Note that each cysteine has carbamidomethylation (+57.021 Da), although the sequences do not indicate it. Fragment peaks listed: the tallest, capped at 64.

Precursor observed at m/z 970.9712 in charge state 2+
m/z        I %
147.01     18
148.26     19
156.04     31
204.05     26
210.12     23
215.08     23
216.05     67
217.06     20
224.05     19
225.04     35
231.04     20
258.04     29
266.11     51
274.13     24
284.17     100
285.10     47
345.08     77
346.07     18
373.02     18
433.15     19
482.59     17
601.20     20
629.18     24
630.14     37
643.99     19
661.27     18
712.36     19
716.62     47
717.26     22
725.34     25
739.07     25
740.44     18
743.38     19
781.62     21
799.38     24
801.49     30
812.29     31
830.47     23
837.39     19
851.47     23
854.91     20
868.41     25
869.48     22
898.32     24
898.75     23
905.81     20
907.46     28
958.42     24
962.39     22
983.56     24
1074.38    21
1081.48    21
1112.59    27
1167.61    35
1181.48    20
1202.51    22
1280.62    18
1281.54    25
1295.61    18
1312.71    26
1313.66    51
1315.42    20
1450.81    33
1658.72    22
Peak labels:
284.17  y2
345.08  b3
216.05  b2
266.11  y2-H2O
716.62  y12-H2O++
812.29  b7-NH3
801.49  a7
1112.59  y9
1312.71  y11
868.41  y7
725.34  y12++
983.56  y8
799.38  y13++
958.42  b8
629.18  b5
851.47  y7-NH3
601.20  a5 or b10++
147.01  y1
740.44  y6
Sequence: SQEFHSLEDKLDLDHK (secure)
Molecular formula: C84H129N23O30; Monoisotopic mass: 1939.9276 Da; Error: +0.1 ppm; Share of listed intensity explained: 39%; Backbone bonds with an ion: 10 of 15; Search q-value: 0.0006; Residues the ladder does not order: S1-Q2, S6-L7, L11-D14

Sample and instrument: The protease used was trypsin. Peptide fragmentation: HCD. Fragment masses are of low resolution, good to about 0.5 m/z.